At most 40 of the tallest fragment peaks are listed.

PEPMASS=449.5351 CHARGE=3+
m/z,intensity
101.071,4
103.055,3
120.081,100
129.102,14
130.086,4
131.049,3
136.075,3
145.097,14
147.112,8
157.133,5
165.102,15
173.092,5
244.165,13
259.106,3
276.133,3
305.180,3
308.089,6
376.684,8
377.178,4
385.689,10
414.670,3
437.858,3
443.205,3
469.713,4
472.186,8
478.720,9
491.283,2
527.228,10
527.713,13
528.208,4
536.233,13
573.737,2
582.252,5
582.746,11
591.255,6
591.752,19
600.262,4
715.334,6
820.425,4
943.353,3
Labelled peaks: 147.112 y1+; 305.180 y3+; 491.283 y5+; 443.205 y9++; 478.720 y10++; 536.233 y11++; 600.262 y12++; 276.133 b2+; 129.102 y1-H2O+; 130.086 y1-NH3+; 469.713 y10-H2O++; 527.228 y11-H2O++; 591.255 y12-H2O++; 591.752 y12-NH3++; 259.106 b2-NH3+; 101.071 immonium Q; 120.081 immonium F
Best hit: FQDADVAASVSAK, carrying a calcium ion in place of two protons (+37.947 Da) at an undetermined site (0.90)
Source protein: DUF3231 family protein (BATR1942_00400, A0ABN3Z5Q1) | Location: 97-109

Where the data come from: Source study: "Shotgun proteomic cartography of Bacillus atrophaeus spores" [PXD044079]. The sample was obtained from Bacillus atrophaeus ATCC 9372. Recorded for this sample: strain: ATCC 9372; material: spores; extract: SDS-PAGE single band, trypsin digest. The peptides come from proteins digested with trypsin. Run on Q Exactive HF.